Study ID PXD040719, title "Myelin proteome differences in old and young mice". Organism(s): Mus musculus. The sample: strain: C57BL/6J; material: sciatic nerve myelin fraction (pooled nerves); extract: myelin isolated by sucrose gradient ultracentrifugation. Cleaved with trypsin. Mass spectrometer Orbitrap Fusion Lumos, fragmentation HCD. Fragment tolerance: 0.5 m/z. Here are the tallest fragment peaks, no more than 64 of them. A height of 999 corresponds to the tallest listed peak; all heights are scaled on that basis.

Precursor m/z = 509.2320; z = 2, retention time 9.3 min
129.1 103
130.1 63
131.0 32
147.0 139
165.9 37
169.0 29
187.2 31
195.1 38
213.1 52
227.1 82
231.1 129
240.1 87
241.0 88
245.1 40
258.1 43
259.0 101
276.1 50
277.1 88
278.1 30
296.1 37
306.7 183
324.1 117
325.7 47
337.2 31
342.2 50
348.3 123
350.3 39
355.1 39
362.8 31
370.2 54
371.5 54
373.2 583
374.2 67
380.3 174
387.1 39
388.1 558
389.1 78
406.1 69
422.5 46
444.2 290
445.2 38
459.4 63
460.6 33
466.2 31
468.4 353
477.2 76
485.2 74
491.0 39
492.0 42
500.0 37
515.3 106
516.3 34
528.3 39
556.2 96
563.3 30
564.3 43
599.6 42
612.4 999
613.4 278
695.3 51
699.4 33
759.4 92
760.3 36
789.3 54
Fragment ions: 147.0 is y1+ +K | 276.1 is y2+ +E | 373.2 is y3+ +P | 444.2 is y4+ +A | 515.3 is y5+ +A | 612.4 is y6+ +P | 306.7 is y6++ | 759.4 is y7+ +M(+15.99) | 380.3 is y7++ | 259.0 is b2+ +EE | 406.1 is b3+ +M(+15.99) | 129.1 is y1-H2O+ | 241.0 is b2-H2O+ | 388.1 is b3-H2O+ | 485.2 is b4-H2O+ | 556.2 is b5-H2O+ | 231.1 is a2+ | 374.2 is y3+ isotope | 445.2 is y4+ isotope | 516.3 is y5+ isotope | 613.4 is y6+ isotope | 760.3 is y7+ isotope
Proposed peptides:
  EEM(+15.99)PAAPEK (confidence 0.99)
Formula: C42H68N10O17S; Theoretical neutral mass: 1016.4485 Da; Precursor neutral mass: 1016.449 Da; Order not fixed by the main ion series: none